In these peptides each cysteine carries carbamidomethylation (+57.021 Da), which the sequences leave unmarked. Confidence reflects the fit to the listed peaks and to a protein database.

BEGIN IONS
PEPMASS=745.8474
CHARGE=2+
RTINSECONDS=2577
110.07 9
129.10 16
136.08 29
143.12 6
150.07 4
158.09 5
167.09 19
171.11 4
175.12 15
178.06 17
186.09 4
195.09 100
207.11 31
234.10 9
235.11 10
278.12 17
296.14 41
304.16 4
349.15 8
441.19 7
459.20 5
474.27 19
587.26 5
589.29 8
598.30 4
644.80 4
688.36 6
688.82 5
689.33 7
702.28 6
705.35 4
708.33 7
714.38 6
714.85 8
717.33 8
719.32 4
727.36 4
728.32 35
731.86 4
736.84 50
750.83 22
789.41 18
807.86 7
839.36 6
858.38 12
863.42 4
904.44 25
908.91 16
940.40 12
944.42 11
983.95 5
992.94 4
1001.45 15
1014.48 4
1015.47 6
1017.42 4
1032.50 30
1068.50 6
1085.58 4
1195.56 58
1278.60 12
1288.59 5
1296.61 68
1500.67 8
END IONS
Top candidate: GHTYQDTVDAVER
Reliability: confident, 99%
Also possible: none in contention
Chemical formula: C62H95N19O24
Mass error: +0.3 ppm
Share of listed intensity explained: 65%
Precursor neutral mass: 1489.680 Da
Fragment ions:
- b2, 195.09
- y11, 1296.61
- y10, 1195.56
- prec-H2O²⁺, 736.84
- b3, 296.14
- y9, 1032.50
- imm(Y), 136.08
- y8, 904.44
- y4, 474.27
- a2, 167.09
- y7, 789.41
- b3-H2O, 278.12
- y1, 175.12
- y11-H2O, 1278.60
- imm(H), 110.07
- y12²⁺, 717.33
- y5, 589.29
- y12-H2O²⁺, 708.33
- b4-H2O, 441.19
- b6, 702.28
- y9-NH3, 1015.47
- y6, 688.36
- AV-CO internal, 143.12
- b4, 459.20
- y1-NH3, 158.09
- b5, 587.26
- AV internal, 171.11
- b9, 1017.42
- y9-H2O, 1014.48
- y2, 304.16
Likely interfering peptide: AYNATTNPDGYKTSEESTMR, 3+, precursor 746.00. Ions: b2 235.11, b3 349.15, y7 839.36, y8 940.40, y9 1068.50, y11 1288.59, y13 1500.67

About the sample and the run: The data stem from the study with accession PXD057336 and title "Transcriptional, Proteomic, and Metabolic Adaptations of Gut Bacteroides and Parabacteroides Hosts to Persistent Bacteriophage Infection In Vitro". Protease for the digest: trypsin. Spectra from Orbitrap Exploris 480, fragmentation method HCD.